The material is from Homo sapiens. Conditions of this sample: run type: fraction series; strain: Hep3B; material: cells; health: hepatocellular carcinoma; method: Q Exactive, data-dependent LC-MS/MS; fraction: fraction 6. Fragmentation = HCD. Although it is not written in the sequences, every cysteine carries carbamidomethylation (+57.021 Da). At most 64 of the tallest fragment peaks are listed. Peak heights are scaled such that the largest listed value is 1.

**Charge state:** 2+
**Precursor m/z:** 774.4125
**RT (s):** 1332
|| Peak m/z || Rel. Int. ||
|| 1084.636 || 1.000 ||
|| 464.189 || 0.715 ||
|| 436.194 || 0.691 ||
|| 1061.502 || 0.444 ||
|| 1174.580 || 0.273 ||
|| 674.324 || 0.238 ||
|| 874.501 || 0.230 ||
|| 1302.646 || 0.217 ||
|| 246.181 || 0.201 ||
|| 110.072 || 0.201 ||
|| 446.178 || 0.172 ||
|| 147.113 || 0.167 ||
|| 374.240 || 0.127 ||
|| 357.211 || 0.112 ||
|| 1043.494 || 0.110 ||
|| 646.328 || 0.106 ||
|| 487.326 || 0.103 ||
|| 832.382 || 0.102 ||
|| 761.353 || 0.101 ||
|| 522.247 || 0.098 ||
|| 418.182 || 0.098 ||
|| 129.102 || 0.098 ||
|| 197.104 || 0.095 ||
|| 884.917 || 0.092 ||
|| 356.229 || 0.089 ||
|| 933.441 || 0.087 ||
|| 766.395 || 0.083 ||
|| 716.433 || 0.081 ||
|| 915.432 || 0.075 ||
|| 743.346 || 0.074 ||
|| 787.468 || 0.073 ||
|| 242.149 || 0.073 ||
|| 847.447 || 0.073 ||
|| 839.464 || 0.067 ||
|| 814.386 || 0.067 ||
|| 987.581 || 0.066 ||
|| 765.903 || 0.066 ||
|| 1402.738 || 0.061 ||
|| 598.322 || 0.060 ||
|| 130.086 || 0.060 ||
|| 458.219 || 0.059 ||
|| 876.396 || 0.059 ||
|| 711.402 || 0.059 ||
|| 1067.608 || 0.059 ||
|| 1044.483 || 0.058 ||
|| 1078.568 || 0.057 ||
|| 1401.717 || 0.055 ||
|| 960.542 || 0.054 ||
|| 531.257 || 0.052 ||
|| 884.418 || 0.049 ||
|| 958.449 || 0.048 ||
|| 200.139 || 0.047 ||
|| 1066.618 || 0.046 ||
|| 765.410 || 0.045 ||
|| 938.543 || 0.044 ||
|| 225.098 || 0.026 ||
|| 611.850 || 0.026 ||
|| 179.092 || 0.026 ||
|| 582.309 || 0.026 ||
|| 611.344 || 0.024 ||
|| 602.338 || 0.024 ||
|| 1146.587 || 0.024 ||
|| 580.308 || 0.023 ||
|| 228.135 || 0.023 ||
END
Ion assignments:
147.113,y1 +K
246.181,y2 +V
374.240,y3 +Q
487.326,y4 +I
716.433,y6 +TQ
787.468,y7 +A
874.501,y8 +S
987.581,y9 +L
1084.636,y10 +P
611.344,y11(2+) +H
464.189,b4
674.324,b6 +PL
761.353,b7 +S
832.382,b8 +A
933.441,b9 +T
1061.502,b10 +Q
531.257,b10(2+)
1174.580,b11 +I
1302.646,b12 +Q
1401.717,b13 +V
129.102,y1-H2O
130.086,y1-NH3
356.229,y3-H2O
357.211,y3-NH3
1066.618,y10-H2O
1067.608,y10-NH3
602.338,y11-H2O(2+)
446.178,b4-H2O
743.346,b7-H2O
814.386,b8-H2O
915.432,b9-H2O
458.219,b9-H2O(2+)
1043.494,b10-H2O
1044.483,b10-NH3
522.247,b10-H2O(2+)
436.194,a4
646.328,a6
1146.587,a11
765.410,prec-H2O(2+)
765.903,prec-NH3(2+)
197.104,int(SH-CO)
200.139,int(QV-CO)
225.098,int(SH)
228.135,int(QV)
242.149,int(QI)
598.322,int(PLSATQ)
110.072,imm(H)
611.850,y11(2+)+i
Shortlist:
* [Gln->pyro-Glu]-QQSHPLSATQIQVK - 99%
Modifications: cyclisation to pyroglutamate on the N-terminus
Theoretical neutral mass: 1546.8104 Da
Backbone bonds with an ion: 11 of 13
Organism: Homo sapiens
Precursor neutral mass: 1546.810 Da
Order not shown by the fragments: Q1-S3